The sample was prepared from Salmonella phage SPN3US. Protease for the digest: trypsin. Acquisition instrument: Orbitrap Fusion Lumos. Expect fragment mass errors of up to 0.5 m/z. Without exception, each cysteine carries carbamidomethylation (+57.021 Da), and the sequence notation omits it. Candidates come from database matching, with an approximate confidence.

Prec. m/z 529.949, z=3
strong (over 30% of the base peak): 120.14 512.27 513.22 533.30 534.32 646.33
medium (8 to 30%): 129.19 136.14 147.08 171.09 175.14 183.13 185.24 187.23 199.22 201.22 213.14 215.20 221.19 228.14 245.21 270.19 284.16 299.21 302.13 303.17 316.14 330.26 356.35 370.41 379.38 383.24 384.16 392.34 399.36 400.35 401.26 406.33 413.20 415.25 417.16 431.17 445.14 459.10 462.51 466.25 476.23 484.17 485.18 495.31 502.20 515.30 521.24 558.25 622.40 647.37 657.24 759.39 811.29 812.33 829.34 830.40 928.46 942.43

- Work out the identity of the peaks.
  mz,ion
175.14,y1 +R
476.23,y4 +TVT
533.30,y5 +G
646.33,y6 +L
759.39,y7 +L
466.25,y9++ +TA
445.14,b3 +CHM[+15.9949]
558.25,b4 +L
657.24,b5 +V
829.34,b7 +TA
415.25,b7++
942.43,b8 +L
515.30,y5-H2O
811.29,b7-H2O
406.33,b7-H2O++
417.16,a3
534.32,y5 isotope
647.37,y6 isotope
812.33,b7-H2O isotope

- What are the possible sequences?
  CHM[+15.9949]LVTALLGTVTR 99%